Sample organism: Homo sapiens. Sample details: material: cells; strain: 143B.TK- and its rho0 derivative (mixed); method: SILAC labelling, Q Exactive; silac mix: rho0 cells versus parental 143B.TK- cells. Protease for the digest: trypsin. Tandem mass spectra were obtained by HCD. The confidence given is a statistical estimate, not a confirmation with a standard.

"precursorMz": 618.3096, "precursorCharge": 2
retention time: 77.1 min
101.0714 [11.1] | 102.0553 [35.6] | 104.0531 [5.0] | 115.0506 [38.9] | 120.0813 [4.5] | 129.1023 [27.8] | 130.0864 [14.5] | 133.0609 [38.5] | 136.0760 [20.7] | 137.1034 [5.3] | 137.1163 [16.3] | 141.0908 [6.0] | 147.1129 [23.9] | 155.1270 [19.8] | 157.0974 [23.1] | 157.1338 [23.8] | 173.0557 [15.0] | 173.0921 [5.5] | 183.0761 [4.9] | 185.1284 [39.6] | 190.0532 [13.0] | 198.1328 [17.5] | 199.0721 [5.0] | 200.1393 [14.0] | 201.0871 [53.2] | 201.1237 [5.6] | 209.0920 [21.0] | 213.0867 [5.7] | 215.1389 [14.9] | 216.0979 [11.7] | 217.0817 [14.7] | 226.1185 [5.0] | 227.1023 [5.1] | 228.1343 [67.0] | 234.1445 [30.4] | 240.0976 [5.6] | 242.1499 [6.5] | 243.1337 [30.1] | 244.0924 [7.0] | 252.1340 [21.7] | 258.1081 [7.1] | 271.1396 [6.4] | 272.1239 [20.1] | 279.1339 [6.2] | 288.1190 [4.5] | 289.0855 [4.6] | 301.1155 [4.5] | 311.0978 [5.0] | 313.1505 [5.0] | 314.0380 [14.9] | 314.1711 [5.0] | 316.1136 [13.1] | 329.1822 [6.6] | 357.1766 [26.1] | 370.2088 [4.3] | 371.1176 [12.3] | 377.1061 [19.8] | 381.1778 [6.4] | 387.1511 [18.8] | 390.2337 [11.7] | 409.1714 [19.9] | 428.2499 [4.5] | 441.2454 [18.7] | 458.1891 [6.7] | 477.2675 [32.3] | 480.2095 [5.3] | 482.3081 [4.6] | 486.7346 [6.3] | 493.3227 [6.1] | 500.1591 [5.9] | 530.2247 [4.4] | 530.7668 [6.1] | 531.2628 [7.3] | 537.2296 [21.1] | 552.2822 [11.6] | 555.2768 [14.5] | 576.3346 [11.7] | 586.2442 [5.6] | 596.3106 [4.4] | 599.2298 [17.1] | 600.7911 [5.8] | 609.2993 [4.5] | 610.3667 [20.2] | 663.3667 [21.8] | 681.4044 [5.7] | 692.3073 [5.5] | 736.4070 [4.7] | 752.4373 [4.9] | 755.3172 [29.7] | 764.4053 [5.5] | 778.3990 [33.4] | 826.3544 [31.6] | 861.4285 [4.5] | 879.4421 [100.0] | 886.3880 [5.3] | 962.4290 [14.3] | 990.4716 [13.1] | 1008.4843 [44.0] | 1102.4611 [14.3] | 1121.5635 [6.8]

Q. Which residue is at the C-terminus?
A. Lysine, symbol K.

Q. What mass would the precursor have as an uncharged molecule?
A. In daltons, 1234.605, from (m/z − 1.00728) × 2.

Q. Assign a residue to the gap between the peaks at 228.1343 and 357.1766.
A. It works out to 129.0423, which fits glutamate (E) (residue mass 129.0426).

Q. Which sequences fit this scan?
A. (carb)-ALETDSVSGVSK - 99%

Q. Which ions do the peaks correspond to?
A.
mz,ion
147.1129,y1
234.1445,y2
390.2337,y4
477.2675,y5
576.3346,y6
663.3667,y7
778.3990,y8
879.4421,y9
1008.4843,y10
1121.5635,y11
115.0506,b1
228.1343,b2
357.1766,b3
129.1023,y1-H2O
130.0864,y1-NH3
861.4285,y9-H2O
990.4716,y10-H2O
552.2822,y11-H2O²⁺
200.1393,a2
329.1822,a3
609.2993,precursor-H2O²⁺
102.0553,imm E